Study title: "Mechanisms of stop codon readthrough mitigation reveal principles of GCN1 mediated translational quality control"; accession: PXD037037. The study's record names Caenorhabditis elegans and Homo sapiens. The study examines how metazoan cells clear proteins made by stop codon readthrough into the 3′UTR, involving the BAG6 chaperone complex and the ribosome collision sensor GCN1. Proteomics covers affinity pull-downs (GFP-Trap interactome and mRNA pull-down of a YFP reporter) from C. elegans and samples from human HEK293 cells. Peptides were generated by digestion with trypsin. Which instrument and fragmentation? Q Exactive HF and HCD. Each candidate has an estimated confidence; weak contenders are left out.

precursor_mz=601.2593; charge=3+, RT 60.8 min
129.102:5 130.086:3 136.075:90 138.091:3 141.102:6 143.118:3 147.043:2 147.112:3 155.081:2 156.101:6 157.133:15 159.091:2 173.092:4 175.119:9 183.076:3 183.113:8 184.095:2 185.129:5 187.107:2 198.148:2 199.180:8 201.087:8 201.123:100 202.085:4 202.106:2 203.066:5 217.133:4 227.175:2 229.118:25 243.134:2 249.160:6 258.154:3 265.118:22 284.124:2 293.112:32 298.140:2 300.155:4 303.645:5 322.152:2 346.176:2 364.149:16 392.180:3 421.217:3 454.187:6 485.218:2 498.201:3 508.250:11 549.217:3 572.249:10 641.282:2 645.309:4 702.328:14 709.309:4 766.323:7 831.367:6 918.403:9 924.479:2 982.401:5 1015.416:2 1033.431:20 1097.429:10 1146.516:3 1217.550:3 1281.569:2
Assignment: DLYEAIDSEGHSYM[+15.9949]R
Match confidence: 0.99
Modifications: oxidation on M14
Theoretical neutral mass: 1800.7625 Da
Mass error: -3.6 ppm
Intensity explained: 82%
Backbone bonds with an ion: 11 of 14
From protein: Small integral membrane protein 8 (SMIM8, Q96KF7)
Neutral mass: 1800.756 Da
Explained peaks:
- 175.12: y1
- 322.15: y2
- 485.22: y3
- 572.25: y4
- 709.31: y5
- 766.32: y6
- 982.40: y8
- 1097.43: y9
- 549.22: y9++
- 1281.57: y11
- 641.28: y11++
- 229.12: b2
- 392.18: b3
- 258.15: y2-CH4SO
- 421.22: y3-CH4SO
- 508.25: y4-CH4SO
- 645.31: y5-CH4SO
- 702.33: y6-CH4SO
- 831.37: y7-CH4SO
- 918.40: y8-CH4SO
- 1033.43: y9-CH4SO
- 1146.52: y10-CH4SO
- 1217.55: y11-CH4SO
- 201.12: a2
- 157.13: int(AI-CO)
- 173.09: int(EA-CO)
- 183.08: int(EA-H2O)
- 185.13: int(AI)
- 201.09: int(EA)
- 203.07: int(DS)
- 265.12: int(YE-CO)
- 293.11: int(YE)
- 300.16: int(AID)
- 364.15: int(YEA)
- 136.08: imm Y